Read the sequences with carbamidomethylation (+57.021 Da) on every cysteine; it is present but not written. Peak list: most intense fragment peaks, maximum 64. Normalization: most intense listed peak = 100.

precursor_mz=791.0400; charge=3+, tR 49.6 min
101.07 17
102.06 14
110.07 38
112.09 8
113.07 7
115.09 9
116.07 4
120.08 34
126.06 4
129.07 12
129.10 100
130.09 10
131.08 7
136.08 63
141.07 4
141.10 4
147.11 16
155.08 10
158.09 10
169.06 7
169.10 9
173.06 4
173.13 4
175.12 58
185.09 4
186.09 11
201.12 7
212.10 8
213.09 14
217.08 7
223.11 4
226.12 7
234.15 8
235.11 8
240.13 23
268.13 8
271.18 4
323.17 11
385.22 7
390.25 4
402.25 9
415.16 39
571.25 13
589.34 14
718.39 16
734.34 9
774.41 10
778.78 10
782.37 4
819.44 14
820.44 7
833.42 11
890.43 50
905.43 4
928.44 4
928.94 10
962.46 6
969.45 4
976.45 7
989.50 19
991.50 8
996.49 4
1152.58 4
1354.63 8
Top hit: QGVMVGMGQ(+0.98)KDSYVGDEAQSKR
Assignment confidence: 85%
Lower-ranked matches: QGVMVGMGQKDSYVGDEAQSKR isolated at M+1 (5%); Q(+0.98)GVMVGMGQKDSYVGDEAQSKR (5%)
Modifications: deamidation on Q9
Molecular formula: C97H159N29O36S2
Error: +1.6 ppm
Bonds covered: 11 of 21
Neutral mass: 2370.098 Da
Assignments (best match):
101.07 17 a1
102.06 14 E immonium
110.07 38 n/a
112.09 8 R-NH3 immonium
113.07 7 n/a
115.09 9 n/a
116.07 4 n/a
120.08 34 n/a
126.06 4 n/a
129.07 12 n/a
129.10 100 n/a
130.09 10 n/a
131.08 7 n/a
136.08 63 Y immonium
141.07 4 n/a
141.10 4 n/a
147.11 16 n/a
155.08 10 n/a
158.09 10 a2
169.06 7 b2-NH3
169.10 9 n/a
173.06 4 n/a
173.13 4 n/a
175.12 58 y1
185.09 4 n/a
186.09 11 b2
201.12 7 n/a
212.10 8 n/a
213.09 14 n/a
217.08 7 n/a
223.11 4 n/a
226.12 7 n/a
234.15 8 n/a
235.11 8 n/a
240.13 23 n/a
268.13 8 b3-NH3
271.18 4 n/a
323.17 11 n/a
385.22 7 n/a
390.25 4 y3
402.25 9 n/a
415.16 39 n/a
571.25 13 n/a
589.34 14 y5
718.39 16 y6
734.34 9 n/a
774.41 10 n/a
778.78 10 n/a
782.37 4 n/a
819.44 14 n/a
820.44 7 n/a
833.42 11 y7
890.43 50 y8
905.43 4 n/a
928.44 4 n/a
928.94 10 y17 2+
962.46 6 n/a
969.45 4 y18-H2O 2+
976.45 7 n/a
989.50 19 y9
991.50 8 n/a
996.49 4 n/a
1152.58 4 y10
1354.63 8 y12

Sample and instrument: The sample was sourced from Homo sapiens. The method of fragmentation was HCD.